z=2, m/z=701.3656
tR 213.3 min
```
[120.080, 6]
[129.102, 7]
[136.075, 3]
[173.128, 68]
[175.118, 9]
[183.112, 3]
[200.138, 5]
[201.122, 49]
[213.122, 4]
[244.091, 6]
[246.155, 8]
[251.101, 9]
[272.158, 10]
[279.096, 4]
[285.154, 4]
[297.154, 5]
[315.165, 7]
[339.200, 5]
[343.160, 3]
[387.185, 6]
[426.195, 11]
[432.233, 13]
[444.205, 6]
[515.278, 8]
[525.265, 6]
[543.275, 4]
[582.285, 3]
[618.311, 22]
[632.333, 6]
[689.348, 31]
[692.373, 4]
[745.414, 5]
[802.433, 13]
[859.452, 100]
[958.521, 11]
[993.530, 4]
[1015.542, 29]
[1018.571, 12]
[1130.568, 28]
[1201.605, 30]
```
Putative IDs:
#1 SLAN[Deamidated]GVGLAWWAR | very strong
Calculated monoisotopic mass: 1400.7201 Da
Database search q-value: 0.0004
Labelled peaks: 173.13: a2 | 175.12: y1 | 183.11: b2-H2O | 201.12: b2 | 244.09: int. AN[Deamidated]G | 246.16: y2 | 272.16: b3 | 343.16: int. AN[Deamidated]GV | 387.19: b4 | 426.20: b5-H2O | 432.23: y3 | 444.21: b5 | 515.28: a6 | 525.27: b6-H2O | 543.28: b6 | 582.29: b7-H2O | 618.31: y4 | 689.35: y5 | 802.43: y6 | 859.45: y7 | 958.52: y8 | 1015.54: y9 | 1130.57: y10 | 1201.61: y11

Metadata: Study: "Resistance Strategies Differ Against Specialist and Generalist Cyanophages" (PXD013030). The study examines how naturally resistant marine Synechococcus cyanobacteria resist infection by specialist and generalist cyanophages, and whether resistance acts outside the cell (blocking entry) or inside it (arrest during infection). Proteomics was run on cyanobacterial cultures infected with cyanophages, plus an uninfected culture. Sample conditions: organism: Synechococcus; treatment: cyanophage infection. The enzyme used for digestion was trypsin. Precursors were fragmented using HCD; instrument: Q Exactive.